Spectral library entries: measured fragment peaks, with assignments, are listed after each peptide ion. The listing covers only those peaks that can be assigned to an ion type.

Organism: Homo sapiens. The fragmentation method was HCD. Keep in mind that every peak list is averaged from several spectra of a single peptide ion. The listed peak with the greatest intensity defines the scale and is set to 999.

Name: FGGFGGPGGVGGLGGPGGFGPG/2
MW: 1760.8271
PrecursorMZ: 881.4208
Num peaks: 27
120.0800 349 immonium F
155.0819 381 y2-H2O
173.0926 999 y2
177.1012 50 a2
205.0966 75 b2
212.1035 170 y3-H2O
230.1139 526 y3
262.1182 117 b3
269.1242 73 internal-GGPG
311.1708 45 internal-PGGV
319.1398 38 internal-GGFG
359.1704 60 y4-H2O
368.1925 28 internal-PGGVG
377.1816 46 y4
416.1925 151 internal-PGGFG
425.2140 63 internal-PGGVGG
588.2759 204 y7
645.2973 88 y8
659.2934 49 b8-H2O
702.3207 67 y9
716.3136 91 b9-H2O
833.3927 42 b10
929.4349 57 y12
1042.5164 28 b13-H2O
1099.5278 24 b14-H2O
1156.5555 54 b15-H2O
1174.5676 66 b15
P(correct): 99%

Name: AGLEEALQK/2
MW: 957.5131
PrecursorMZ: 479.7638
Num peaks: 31
101.0704 52 a2
102.0545 24 immonium E
129.0650 83 b2
129.1015 77 y1-H2O
130.0856 52 y1-NH3
143.1171 169 internal-GL-CO
147.1120 117 y1
171.1119 98 internal-GL
215.1381 90 internal-LE-CO
242.1490 150 b3
243.1328 97 internal-LE
257.1599 76 y2-H2O
258.1440 165 y2-NH3
275.1702 148 y2
312.1182 30 internal-EEA-H2O
313.1870 28 internal-ALQ
330.1283 82 internal-EEA
371.1925 31 b4
372.1754 35 internal-LEE
388.2543 118 y3
415.7337 55 y7^2
443.2131 44 internal-LEEA
459.2916 213 y4
500.2328 48 b5
570.3232 72 y5-H2O
571.2700 48 b6
588.3339 499 y5
699.3668 227 y6-H2O
717.3767 999 y6
830.4620 196 y7
887.4828 299 y8
P(correct): 99%